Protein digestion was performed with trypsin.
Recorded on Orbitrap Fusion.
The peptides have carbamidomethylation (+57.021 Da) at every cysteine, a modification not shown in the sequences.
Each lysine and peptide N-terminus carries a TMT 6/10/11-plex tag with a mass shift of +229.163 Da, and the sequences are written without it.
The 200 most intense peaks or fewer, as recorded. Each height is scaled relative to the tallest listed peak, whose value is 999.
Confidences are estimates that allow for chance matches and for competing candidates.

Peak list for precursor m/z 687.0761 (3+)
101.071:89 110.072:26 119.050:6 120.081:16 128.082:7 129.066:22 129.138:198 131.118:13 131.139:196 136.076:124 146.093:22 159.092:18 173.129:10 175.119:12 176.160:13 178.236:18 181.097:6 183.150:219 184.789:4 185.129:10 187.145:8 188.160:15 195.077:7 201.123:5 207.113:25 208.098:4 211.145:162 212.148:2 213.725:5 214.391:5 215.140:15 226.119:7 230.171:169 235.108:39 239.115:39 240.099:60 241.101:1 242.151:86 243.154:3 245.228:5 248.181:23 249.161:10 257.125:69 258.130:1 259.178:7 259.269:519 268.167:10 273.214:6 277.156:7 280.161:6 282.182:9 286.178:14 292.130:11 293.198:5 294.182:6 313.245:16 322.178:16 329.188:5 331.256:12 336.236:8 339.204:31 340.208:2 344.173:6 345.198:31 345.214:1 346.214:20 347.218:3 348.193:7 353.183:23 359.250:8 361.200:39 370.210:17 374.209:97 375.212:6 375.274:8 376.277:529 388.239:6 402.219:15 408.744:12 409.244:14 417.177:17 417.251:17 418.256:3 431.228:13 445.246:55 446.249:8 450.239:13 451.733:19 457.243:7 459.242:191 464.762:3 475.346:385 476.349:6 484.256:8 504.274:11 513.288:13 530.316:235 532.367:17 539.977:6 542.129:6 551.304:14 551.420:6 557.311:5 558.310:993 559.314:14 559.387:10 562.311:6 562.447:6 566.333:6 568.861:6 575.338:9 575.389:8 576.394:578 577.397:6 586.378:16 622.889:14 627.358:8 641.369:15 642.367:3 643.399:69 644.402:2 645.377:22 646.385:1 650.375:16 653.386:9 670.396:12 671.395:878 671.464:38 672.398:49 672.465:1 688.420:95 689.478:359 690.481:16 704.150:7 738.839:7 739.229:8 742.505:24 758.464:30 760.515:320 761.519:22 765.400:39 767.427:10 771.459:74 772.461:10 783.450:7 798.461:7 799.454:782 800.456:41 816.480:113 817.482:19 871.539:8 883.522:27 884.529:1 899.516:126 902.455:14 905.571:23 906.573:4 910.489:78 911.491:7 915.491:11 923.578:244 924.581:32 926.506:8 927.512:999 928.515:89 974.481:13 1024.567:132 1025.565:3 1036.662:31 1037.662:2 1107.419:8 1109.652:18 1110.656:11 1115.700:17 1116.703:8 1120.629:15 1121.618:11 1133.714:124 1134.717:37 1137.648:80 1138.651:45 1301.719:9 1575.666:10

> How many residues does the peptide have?
Peptide length = 15 residues.

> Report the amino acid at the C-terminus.
The residue is lysine (K).

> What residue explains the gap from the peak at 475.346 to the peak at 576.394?
Gap 101.048: threonine (T), residue mass 101.048.

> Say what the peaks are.
376.277 (y(1) +K) | 475.346 (y(2) +V) | 576.394 (y(3) +T) | 689.478 (y(4) +L) | 760.515 (y(5) +A) | 923.578 (y(6) +Y) | 1036.662 (y(7) +L) | 1133.714 (y(8) +P) | 359.250 (y(1)-NH3) | 671.464 (y(4)-H2O) | 336.236 (y(4)-H2O²⁺) | 742.505 (y(5)-H2O) | 905.571 (y(6)-H2O) | 1115.700 (y(8)-H2O) | 653.386 (b(5)-NH3) | 268.167 (internal-ALT-H2O) | 286.178 (internal-ALT) | 339.204 (internal-QPL) | 348.193 (internal-LYA) | 370.210 (internal-LQQ) | 374.209 (internal-PLY) | 445.246 (internal-PLYA) | 101.071 (Q immonium) | 136.076 (Y immonium) | 230.171 (tag ion) | 129.138 (reporter ion) | 131.139 (reporter ion) | 340.208 (internal-QPL M+1) | 375.212 (internal-PLY M+1) | 446.249 (internal-PLYA M+1) | 476.349 (y(2) M+1) | 577.397 (y(3) M+1) | 672.465 (y(4)-H2O M+1) | 690.481 (y(4) M+1) | 761.519 (y(5) M+1) | 906.573 (y(6)-H2O M+1) | 924.581 (y(6) M+1) | 1037.662 (y(7) M+1) | 1116.703 (y(8)-H2O M+1) | 1134.717 (y(8) M+1)

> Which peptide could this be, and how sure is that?
- NGGVLQQPLYALTVK (prob. 90%)

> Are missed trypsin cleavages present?
Zero.

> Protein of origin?
General stress protein Ctc (ctc, P14194), residues 116 to 130.

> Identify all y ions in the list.
y1, y2, y3, y4, y5, y6, y7 and y8.

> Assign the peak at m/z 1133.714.
Ion y(8) is the peak at m/z 1133.714: the last 8 residues (PLYALTVK), charge 1+.